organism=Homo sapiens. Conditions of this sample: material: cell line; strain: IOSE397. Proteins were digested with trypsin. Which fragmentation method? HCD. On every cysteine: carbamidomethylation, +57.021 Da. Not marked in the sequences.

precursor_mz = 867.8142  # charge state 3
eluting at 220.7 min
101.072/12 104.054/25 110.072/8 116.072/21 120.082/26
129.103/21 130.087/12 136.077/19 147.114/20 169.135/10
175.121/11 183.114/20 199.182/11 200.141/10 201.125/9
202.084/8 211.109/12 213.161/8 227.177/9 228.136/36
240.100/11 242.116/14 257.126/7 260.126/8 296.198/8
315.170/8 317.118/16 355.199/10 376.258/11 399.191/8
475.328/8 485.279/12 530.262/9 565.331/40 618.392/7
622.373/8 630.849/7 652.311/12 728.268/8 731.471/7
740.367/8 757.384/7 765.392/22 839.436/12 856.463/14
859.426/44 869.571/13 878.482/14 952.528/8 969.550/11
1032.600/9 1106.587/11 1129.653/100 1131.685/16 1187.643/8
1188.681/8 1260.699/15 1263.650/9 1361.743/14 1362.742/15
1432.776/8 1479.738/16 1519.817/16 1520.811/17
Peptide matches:
* LNTSIQ[Deamidated]VVLLSATMPTDVLEVTKK [moderate, 70%]
* LNTSIQVVLLSATMPTDVLEVTKK at M+1 [very weak, 15%]
* other [very weak, 15%]
Protein: Eukaryotic initiation factor 4A-II (EIF4A2, Q14240) | Position in protein: 204-227
Annotation (first sequence): y1 (147.114), y3 (376.258), y4 (475.328), y9 (1032.600), y10 (1129.653), y10²⁺ (565.331), y11 (1260.699), y11²⁺ (630.849), y12 (1361.743), y13 (1432.776), y14 (1519.817), b2 (228.136), y1-H2O (129.103), y1-NH3 (130.087), b2-NH3 (211.109), b4-NH3 (399.191), b9-NH3 (952.528), a2 (200.141), int(SI-H2O) (183.114), int(LL-CO) (199.182), int(SI) (201.125), int(VL) (213.161), int(LL) (227.177), int(SAT-H2O) (242.116), int(SAT) (260.126), imm(M) (104.054), y12+i (1362.742), y14+i (1520.811)